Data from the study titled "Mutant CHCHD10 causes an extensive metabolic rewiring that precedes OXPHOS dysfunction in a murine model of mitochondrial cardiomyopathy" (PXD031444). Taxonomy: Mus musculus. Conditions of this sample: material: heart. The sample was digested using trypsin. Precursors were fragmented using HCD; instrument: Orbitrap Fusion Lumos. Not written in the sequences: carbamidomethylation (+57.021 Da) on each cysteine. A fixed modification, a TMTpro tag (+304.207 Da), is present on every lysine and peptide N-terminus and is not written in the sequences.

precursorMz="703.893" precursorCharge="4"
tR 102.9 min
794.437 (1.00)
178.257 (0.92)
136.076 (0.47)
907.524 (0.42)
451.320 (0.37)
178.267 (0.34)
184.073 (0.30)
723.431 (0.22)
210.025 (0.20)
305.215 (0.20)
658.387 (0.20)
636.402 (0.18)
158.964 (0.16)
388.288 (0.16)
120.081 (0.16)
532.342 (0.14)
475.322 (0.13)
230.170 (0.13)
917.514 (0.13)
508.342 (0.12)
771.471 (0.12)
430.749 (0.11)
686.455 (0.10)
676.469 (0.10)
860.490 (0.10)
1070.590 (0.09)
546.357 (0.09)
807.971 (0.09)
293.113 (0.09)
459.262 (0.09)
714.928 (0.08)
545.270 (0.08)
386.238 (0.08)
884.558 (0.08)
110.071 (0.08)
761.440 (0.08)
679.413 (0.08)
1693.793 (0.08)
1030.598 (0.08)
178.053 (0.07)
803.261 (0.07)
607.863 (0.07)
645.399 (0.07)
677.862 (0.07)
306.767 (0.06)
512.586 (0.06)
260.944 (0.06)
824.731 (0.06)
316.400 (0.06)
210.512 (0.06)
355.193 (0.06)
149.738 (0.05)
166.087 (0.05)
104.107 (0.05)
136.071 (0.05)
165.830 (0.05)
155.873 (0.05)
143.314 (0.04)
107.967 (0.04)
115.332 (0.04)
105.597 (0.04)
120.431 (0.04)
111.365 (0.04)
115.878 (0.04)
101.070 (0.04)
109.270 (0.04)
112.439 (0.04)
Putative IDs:
1) GLGFDIYEGQITALLGHSGAGK (near certain)
Elemental formula: C115[13C]14H204N28[15N]4O37
Monoisotopic mass: 2811.5416 Da
Cleavages seen: 16 of 21
Organism: Mus musculus
Order not shown by the fragments: G1-L2, E8-Q10, A13-L14, G19-A20
Peak identities: 101.070 (Imm-Q), 110.071 (Imm-H), 120.081 (Imm-F), 136.076 (Imm-Y), 293.113 (internal YE), 305.215 (whole tag), 430.749 (y6++), 451.320 (y1), 459.262 (y7++), 475.322 (b2), 508.342 (y2), 532.342 (b3), 607.863 (y10++), 636.402 (y4), 658.387 (y11++), 679.413 (b4), 714.928 (y12++), 723.431 (y5), 794.437 (b5), 860.490 (y6), 907.524 (b6), 917.514 (y7), 1030.598 (y8), 1070.590 (b7)